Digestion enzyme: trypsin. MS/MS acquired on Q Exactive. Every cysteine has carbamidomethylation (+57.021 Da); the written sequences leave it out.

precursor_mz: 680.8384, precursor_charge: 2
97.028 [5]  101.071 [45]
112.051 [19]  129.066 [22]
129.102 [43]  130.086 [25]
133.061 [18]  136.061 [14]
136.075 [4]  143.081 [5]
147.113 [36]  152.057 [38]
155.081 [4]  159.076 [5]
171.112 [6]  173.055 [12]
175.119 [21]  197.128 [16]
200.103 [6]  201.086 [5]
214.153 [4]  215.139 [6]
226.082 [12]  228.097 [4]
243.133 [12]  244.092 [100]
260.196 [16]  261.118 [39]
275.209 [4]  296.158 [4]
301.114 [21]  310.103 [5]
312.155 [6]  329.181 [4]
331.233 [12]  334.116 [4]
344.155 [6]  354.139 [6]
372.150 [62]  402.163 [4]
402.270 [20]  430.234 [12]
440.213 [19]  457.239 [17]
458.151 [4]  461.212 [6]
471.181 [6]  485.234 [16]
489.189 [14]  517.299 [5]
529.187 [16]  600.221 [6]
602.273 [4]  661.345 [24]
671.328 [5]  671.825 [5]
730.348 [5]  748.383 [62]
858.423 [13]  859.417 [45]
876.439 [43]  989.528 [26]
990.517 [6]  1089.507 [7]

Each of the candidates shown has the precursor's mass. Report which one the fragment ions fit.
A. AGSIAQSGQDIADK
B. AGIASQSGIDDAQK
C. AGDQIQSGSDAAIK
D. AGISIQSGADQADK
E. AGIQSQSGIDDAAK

Option C.

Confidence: firm
Fragment ions:
  101.07 a2
  129.07 b2
  129.10 y1-H2O
  130.09 y1-NH3
  143.08 internal-AA
  147.11 y1
  173.06 internal-GD
  226.08 b3-H2O
  244.09 b3
  260.20 y2
  301.11 internal-GDQ
  329.18 internal-IQS
  331.23 y3
  344.16 a4
  354.14 b4-H2O
  372.15 b4
  402.27 y4
  457.24 a5
  485.23 b5
  517.30 y5
  661.35 y7
  671.83 parent-H2O++
  748.38 y8
  858.42 y9-H2O
  859.42 y9-NH3
  876.44 y9
  989.53 y10